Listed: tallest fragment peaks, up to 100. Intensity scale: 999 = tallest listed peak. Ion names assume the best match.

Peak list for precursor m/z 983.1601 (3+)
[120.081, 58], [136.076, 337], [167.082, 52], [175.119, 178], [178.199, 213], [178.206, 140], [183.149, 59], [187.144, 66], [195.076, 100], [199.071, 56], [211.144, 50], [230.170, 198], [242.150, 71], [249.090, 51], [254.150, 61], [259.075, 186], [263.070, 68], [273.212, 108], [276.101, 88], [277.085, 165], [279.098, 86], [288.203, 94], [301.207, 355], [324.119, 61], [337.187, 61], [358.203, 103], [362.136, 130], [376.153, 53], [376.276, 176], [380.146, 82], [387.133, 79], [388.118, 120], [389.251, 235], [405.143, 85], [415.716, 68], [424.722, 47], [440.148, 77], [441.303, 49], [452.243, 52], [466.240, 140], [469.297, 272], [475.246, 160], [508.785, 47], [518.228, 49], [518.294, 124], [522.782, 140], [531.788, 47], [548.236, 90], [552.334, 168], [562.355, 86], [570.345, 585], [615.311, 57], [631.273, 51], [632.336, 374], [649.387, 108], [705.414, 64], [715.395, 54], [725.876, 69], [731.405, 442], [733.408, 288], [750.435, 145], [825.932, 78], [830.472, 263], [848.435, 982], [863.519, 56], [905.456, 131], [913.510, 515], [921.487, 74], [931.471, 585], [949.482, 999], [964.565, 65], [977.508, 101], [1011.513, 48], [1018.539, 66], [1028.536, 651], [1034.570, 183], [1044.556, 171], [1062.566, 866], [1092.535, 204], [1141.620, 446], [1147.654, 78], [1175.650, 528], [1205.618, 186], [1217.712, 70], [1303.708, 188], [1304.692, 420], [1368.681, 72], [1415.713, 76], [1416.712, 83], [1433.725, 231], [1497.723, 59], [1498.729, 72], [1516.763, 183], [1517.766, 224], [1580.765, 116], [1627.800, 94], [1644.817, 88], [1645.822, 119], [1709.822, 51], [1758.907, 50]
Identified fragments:
- imm(Y), 136.076
- y(1), 175.119
- cleaved tag, 230.170
- internal LQ, 242.150
- internal M(ox)E-CO, 249.090
- internal M(ox)E-H2O, 259.075
- internal DM(ox), 263.070
- a(1), 273.212
- internal QM(ox), 276.101
- internal M(ox)E, 277.085
- internal YD, 279.098
- y(2), 288.203
- b(1), 301.207
- internal DM(ox)V, 362.136
- internal LDM(ox), 376.153
- internal TYD, 380.146
- internal QM(ox)E-H2O, 387.133
- y(3), 389.251
- internal QM(ox)E, 405.143
- internal M(ox)EY, 440.148
- a(3), 441.303
- b(3), 469.297
- internal LQM(ox)E, 518.228
- y(4), 518.294
- internal PATYD, 548.236
- b(4)-H2O, 552.334
- b(4), 570.345
- y(5)-NH3, 615.311
- y(5), 632.336
- a(5), 705.414
- b(5)-H2O, 715.395
- y(6), 731.405
- b(5), 733.408
- y(7), 830.472
- b(6), 848.435
- y(8)-CH4SO, 913.510
- a(7), 921.487
- b(7)-H2O, 931.471
- b(7), 949.482
- y(8), 977.508
- y(9)-CH4SO, 1028.536
- a(8), 1034.570
- b(8)-H2O, 1044.556
- b(8), 1062.566
- y(9), 1092.535
- y(10)-CH4SO, 1141.620
- a(9), 1147.654
- b(9), 1175.650
- y(10), 1205.618
- b(10), 1303.708
- y(11)-CH4SO, 1304.692
- y(11), 1368.681
- b(11)-NH3, 1433.725
- y(12), 1497.723
- y(12) 13C, 1498.729
- y(13)-CH4SO, 1580.765
Candidate: (tmt)-APATYDTLLQM(ox)EYLDM(ox)VVNETLR
P(correct): 0.99
Competing matches: none
Mass error: +0.9 ppm
Matched intensity: 77%
Cleavages seen: 21 of 22
Observed mass: 2946.458 Da

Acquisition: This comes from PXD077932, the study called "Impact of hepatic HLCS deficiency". Taxon: Mus musculus. Experimental condition: run type: fraction series; material: liver; genotype: Hlcs floxed; time: 24 h fasted; tmt mix: eGFP-injected control and iCre-injected Hlcs liver knockout; fraction: 2. Enzyme used for proteolysis: trypsin. Precursors were fragmented using HCD; instrument: Orbitrap Fusion Lumos.